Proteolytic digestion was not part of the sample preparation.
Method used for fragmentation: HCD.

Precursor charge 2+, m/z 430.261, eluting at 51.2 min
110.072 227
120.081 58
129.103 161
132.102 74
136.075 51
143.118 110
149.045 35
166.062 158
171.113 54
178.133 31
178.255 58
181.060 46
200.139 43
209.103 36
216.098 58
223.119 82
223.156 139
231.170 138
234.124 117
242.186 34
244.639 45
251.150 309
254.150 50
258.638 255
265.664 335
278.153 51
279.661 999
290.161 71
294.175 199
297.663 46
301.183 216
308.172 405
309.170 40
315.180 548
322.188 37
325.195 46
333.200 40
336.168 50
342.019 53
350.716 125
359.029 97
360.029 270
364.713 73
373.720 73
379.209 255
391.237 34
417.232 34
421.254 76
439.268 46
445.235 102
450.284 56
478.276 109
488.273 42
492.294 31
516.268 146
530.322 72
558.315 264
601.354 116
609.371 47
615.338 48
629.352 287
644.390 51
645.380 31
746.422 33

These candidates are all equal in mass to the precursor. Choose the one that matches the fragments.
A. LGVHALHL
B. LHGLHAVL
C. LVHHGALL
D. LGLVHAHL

Answer: B

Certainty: 99%
Fragment assignments:
132.102 y1
231.170 y2
439.268 y4
609.371 y6
373.720 y7^2+
251.150 b2
308.172 b3
421.254 b4
558.315 b5
279.661 b5^2+
629.352 b6
315.180 b6^2+
364.713 b7^2+
290.161 b3-18
223.156 a2
530.322 a5
601.354 a6
143.118 int. GL-28
171.113 int. GL
209.103 int. HA
322.188 int. LHA
379.209 int. GLHA
110.072 imm(H)